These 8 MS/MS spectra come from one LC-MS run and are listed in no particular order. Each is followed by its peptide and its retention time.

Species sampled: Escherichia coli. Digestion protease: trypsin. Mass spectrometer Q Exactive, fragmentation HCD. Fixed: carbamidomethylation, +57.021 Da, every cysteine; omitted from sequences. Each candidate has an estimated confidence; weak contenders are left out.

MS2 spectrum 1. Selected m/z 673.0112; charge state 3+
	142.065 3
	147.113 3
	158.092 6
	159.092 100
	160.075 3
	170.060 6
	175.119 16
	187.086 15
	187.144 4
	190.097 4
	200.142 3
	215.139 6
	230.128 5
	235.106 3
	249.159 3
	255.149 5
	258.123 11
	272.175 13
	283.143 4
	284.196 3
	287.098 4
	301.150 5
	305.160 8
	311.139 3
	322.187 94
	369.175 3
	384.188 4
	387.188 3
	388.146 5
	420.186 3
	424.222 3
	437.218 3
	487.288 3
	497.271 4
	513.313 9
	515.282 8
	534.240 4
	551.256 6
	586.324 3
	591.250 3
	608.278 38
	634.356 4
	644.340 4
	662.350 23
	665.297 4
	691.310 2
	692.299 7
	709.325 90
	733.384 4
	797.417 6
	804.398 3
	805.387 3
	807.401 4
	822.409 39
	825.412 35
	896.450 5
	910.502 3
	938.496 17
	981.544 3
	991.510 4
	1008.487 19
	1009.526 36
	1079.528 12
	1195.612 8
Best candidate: KGDTLFYIAWITGNDFR, very strong
Labelled peaks: 158.09 is y1-NH3, 159.09 is Imm-W, 175.12 is y1, 187.14 is internal-TL-CO, 215.14 is internal-TL, 230.13 is internal-AW-CO, 258.12 is internal-AW, 283.14 is b3-H2O, 287.10 is internal-GND, 301.15 is b3, 305.16 is y2-NH3, 311.14 is internal-FY, 322.19 is y2, 384.19 is b4-H2O, 387.19 is internal-GDTL, 388.15 is internal-TGND, 420.19 is y3-NH3, 424.22 is internal-LFY, 437.22 is y3, 487.29 is a5, 497.27 is b5-H2O, 515.28 is b5, 551.26 is y4, 591.25 is y5-NH3, 608.28 is y5, 634.36 is a6, 644.34 is b6-H2O, 662.35 is b6, 691.31 is y6-H2O, 692.30 is y6-NH3, 709.33 is y6, 797.42 is a7, 804.40 is y7-H2O, 805.39 is y7-NH3, 807.40 is b7-H2O, 822.41 is y7, 825.41 is b7, 910.50 is a8, 938.50 is b8, 981.54 is a9, 1008.49 is y8, 1009.53 is b9, 1079.53 is y9, 1195.61 is b10
tR = 77.1 min

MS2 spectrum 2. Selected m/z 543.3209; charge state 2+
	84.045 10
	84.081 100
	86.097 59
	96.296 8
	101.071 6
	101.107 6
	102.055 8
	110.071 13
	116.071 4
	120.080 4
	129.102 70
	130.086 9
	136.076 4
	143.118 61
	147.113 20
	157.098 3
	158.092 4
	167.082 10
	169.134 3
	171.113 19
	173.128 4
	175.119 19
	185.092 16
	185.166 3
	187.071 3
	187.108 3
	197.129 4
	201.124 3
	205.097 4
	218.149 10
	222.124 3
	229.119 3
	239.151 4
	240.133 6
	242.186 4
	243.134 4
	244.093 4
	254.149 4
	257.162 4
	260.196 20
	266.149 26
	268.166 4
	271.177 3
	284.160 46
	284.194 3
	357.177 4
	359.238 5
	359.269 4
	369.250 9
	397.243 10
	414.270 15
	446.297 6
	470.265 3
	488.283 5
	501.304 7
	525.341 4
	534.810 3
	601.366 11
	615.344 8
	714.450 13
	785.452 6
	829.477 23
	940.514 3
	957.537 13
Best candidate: KQDILEAIR, very strong
Labelled peaks: 84.05 is Imm-E-H2O, 84.08 is Imm-K-NH3, 86.10 is Imm-L/I, 101.07 is Imm-Q, 101.11 is a1, 102.06 is Imm-E, 158.09 is y1-NH3, 175.12 is y1, 239.15 is b2-H2O, 240.13 is b2-NH3, 257.16 is b2, 271.18 is y2-NH3, 359.24 is y3, 488.28 is y4, 534.81 is parent-NH3²⁺, 601.37 is y5, 714.45 is y6, 829.48 is y7, 940.51 is y8-NH3, 957.54 is y8
Further peaks fit a co-eluting peptide: GLEGINSPVAK (2+, m/z 542.80): 147.11 is y1, 171.11 is b2, 218.15 is y2, 357.18 is b4, 414.27 is y4, 501.30 is y5, 615.34 is y6, 785.45 is y8
tR = 32.9 min

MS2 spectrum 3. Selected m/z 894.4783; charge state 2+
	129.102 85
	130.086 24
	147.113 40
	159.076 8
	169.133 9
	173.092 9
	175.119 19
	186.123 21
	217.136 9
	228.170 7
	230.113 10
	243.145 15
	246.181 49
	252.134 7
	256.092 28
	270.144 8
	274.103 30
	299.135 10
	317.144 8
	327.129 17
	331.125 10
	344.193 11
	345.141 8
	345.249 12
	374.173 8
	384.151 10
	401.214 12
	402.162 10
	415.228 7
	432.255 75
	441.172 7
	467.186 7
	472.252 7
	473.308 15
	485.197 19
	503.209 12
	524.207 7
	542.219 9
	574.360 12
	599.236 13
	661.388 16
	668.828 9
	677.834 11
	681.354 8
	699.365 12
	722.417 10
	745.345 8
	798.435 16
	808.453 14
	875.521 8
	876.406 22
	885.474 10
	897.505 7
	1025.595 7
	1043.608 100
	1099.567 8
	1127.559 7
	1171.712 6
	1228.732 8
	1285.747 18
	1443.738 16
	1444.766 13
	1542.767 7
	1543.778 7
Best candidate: GDTAGTGGKPATLSTGAVVK, very strong
Labelled peaks: 129.10 is y1-H2O, 130.09 is y1-NH3, 147.11 is y1, 159.08 is internal-GT, 173.09 is internal-TA, 186.12 is internal-GK, 228.17 is y2-H2O, 230.11 is internal-TAG, 243.15 is internal-GGK, 246.18 is y2, 252.13 is internal-PAT-H2O, 256.09 is b3-H2O, 270.14 is internal-PAT, 274.10 is b3, 317.14 is a4, 327.13 is b4-H2O, 344.19 is internal-TGGK, 345.14 is b4, 345.25 is y3, 384.15 is b5-H2O, 402.16 is b5, 473.31 is y5, 485.20 is b6-H2O, 503.21 is b6, 542.22 is b7-H2O, 574.36 is y6, 599.24 is b8-H2O, 661.39 is y7, 677.83 is b16-H2O²⁺, 722.42 is y16²⁺, 745.35 is b9, 808.45 is y18²⁺, 875.52 is y9, 885.47 is parent-H2O²⁺, 1025.60 is y11-H2O, 1043.61 is y11, 1099.57 is a13, 1127.56 is b13, 1171.71 is y12, 1228.73 is y13, 1285.75 is y14, 1542.77 is b18, 1543.78 is b18 13C
tR = 26.0 min

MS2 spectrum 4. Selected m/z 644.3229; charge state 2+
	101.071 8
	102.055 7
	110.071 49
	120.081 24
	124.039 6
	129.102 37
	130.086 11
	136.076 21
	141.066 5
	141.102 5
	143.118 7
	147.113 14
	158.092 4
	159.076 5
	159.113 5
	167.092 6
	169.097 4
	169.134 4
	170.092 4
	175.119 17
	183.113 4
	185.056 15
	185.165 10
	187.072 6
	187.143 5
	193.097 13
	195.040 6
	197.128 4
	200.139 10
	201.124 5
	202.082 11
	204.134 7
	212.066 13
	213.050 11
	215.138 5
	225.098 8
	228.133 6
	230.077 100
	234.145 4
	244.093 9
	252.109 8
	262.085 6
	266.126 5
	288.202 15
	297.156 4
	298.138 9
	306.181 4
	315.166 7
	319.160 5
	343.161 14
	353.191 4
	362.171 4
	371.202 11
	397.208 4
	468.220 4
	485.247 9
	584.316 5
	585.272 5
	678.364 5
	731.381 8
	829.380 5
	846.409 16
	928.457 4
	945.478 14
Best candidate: DNIVDFVNHSK, very strong
Labelled peaks: 110.07 is Imm-H, 120.08 is Imm-F, 129.10 is y1-H2O, 130.09 is y1-NH3, 147.11 is y1, 200.14 is internal-NI-CO, 202.08 is a2, 212.07 is b2-H2O, 213.05 is b2-NH3, 225.10 is internal-HS, 228.13 is internal-NI, 230.08 is b2, 234.15 is y2, 252.11 is internal-NH, 315.17 is a3, 343.16 is b3, 353.19 is y3-H2O, 362.17 is internal-VDF, 371.20 is y3, 468.22 is y4-NH3, 485.25 is y4, 584.32 is y5, 731.38 is y6, 829.38 is y7-NH3, 846.41 is y7, 928.46 is y8-NH3, 945.48 is y8
tR = 42.1 min

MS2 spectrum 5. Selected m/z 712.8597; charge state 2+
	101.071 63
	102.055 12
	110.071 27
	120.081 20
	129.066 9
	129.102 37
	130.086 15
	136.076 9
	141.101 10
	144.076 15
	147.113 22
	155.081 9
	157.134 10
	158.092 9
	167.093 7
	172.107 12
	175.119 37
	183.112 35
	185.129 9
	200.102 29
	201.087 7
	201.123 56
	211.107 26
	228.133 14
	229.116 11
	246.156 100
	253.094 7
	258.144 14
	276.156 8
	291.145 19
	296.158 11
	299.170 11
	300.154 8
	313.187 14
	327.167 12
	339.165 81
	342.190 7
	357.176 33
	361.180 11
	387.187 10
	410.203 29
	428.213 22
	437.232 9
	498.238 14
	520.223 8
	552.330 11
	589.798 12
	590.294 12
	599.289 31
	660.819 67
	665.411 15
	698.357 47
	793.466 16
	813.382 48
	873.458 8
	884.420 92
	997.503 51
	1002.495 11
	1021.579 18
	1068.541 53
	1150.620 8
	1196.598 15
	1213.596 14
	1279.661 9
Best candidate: EVQALADVTHDAR, very strong
Labelled peaks: 101.07 is Imm-Q, 102.06 is a1, 110.07 is Imm-H, 157.13 is internal-AL-CO, 158.09 is y1-NH3, 172.11 is internal-QA-CO, 175.12 is y1, 185.13 is internal-AL, 200.10 is internal-QA, 201.12 is a2, 211.11 is b2-H2O, 228.13 is internal-VQ, 229.12 is b2, 246.16 is y2, 253.09 is internal-HD, 299.17 is internal-VQA, 300.15 is internal-LAD, 313.19 is internal-QAL, 339.17 is b3-H2O, 357.18 is b3, 361.18 is y3, 387.19 is internal-ADVT, 410.20 is b4-H2O, 428.21 is b4, 498.24 is y4, 589.80 is y11-H2O²⁺, 590.29 is y11-H2O²⁺ 13C, 599.29 is y5, 698.36 is y6, 813.38 is y7, 884.42 is y8, 997.50 is y9, 1068.54 is y10, 1196.60 is y11
tR = 31.9 min

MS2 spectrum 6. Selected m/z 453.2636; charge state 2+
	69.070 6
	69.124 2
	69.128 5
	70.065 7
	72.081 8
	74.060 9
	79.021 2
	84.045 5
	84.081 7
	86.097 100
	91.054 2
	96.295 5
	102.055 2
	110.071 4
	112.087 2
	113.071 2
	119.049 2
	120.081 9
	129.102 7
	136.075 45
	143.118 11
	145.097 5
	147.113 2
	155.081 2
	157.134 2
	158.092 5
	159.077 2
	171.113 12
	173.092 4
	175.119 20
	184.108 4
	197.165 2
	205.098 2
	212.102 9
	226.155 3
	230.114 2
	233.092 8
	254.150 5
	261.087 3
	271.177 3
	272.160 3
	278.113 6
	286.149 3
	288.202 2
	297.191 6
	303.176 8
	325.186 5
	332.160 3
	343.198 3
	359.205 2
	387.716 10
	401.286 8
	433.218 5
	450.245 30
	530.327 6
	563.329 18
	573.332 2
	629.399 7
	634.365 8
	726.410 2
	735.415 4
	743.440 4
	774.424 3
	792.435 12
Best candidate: IGTAIFGAR, very strong
Labelled peaks: 74.06 is Imm-T, 86.10 is Imm-L/I, 112.09 is Imm-R-NH3, 120.08 is Imm-F, 143.12 is a2, 145.10 is internal-TA-CO, 155.08 is internal-TA-H2O, 158.09 is y1-NH3, 159.08 is internal-GT, 171.11 is b2, 173.09 is internal-TA, 175.12 is y1, 205.10 is internal-FG, 212.10 is internal-GTA-H2O, 230.11 is internal-GTA, 254.15 is b3-H2O, 272.16 is b3, 286.15 is y3-NH3, 303.18 is y3, 325.19 is b4-H2O, 343.20 is b4, 359.21 is y7-H2O²⁺, 387.72 is y8-H2O²⁺, 433.22 is y4-NH3, 450.25 is y4, 563.33 is y5, 634.37 is y6, 735.42 is y7, 774.42 is y8-H2O, 792.44 is y8
Further peaks fit a co-eluting peptide: YNVELIR (2+, m/z 453.75): 278.11 is b2, 288.20 is y2, 401.29 is y3, 530.33 is y4, 629.40 is y5, 743.44 is y6
tR = 39.0 min

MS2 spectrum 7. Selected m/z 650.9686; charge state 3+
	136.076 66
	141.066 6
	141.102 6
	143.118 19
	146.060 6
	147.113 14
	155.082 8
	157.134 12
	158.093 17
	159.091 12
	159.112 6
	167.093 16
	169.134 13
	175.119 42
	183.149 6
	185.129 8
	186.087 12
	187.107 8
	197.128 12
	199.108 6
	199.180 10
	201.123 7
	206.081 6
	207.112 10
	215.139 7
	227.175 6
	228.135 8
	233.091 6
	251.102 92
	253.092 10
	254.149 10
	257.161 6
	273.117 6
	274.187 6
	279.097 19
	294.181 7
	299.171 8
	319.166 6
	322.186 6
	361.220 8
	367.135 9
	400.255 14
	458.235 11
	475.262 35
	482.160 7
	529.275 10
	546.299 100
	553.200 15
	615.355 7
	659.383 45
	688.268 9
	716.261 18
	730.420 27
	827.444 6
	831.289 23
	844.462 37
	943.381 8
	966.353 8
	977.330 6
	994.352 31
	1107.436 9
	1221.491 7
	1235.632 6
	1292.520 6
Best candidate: DYADNHDYINALANSVR, very strong
Labelled peaks: 136.08 is Imm-Y, 157.13 is internal-AL-CO, 158.09 is y1-NH3, 159.11 is internal-SV-CO, 175.12 is y1, 185.13 is internal-AL, 186.09 is internal-NA, 187.11 is internal-SV, 228.14 is internal-IN, 251.10 is a2, 253.09 is internal-HD, 257.16 is y2-NH3, 273.12 is internal-ANS, 274.19 is y2, 279.10 is b2, 299.17 is internal-INA, 361.22 is y3, 367.14 is internal-DNH, 458.24 is y4-NH3, 475.26 is y4, 482.16 is internal-DNHD, 529.28 is y5-NH3, 546.30 is y5, 659.38 is y6, 688.27 is a6, 716.26 is b6, 730.42 is y7, 827.44 is y8-NH3, 831.29 is b7, 844.46 is y8, 966.35 is a8, 977.33 is b8-NH3, 994.35 is b8, 1107.44 is b9, 1235.63 is y11, 1292.52 is b11
tR = 58.7 min

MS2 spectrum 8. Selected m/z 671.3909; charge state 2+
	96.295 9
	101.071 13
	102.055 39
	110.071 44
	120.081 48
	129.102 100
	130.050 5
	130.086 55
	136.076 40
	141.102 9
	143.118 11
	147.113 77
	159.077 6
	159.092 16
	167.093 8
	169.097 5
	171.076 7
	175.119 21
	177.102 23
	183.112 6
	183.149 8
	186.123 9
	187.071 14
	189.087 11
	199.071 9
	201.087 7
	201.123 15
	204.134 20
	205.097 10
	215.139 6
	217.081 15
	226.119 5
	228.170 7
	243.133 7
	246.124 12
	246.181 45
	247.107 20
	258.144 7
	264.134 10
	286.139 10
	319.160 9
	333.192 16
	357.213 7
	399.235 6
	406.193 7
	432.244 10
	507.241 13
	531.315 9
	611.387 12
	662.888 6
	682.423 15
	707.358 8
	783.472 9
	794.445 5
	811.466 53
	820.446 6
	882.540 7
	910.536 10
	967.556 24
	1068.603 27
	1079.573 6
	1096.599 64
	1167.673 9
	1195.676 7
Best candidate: RLELVAEVGEVK, very strong
Labelled peaks: 102.06 is Imm-E, 129.10 is y1-H2O, 130.09 is y1-NH3, 147.11 is y1, 228.17 is y2-H2O, 246.18 is y2, 286.14 is internal-EVG, 357.21 is y3-H2O, 399.24 is b3, 432.24 is y4, 531.32 is y5, 611.39 is b5, 682.42 is b6, 783.47 is a7, 794.45 is b7-NH3, 811.47 is b7, 882.54 is a8, 910.54 is b8, 967.56 is b9, 1068.60 is a10, 1079.57 is b10-NH3, 1096.60 is b10, 1167.67 is a11, 1195.68 is b11
tR = 42.7 min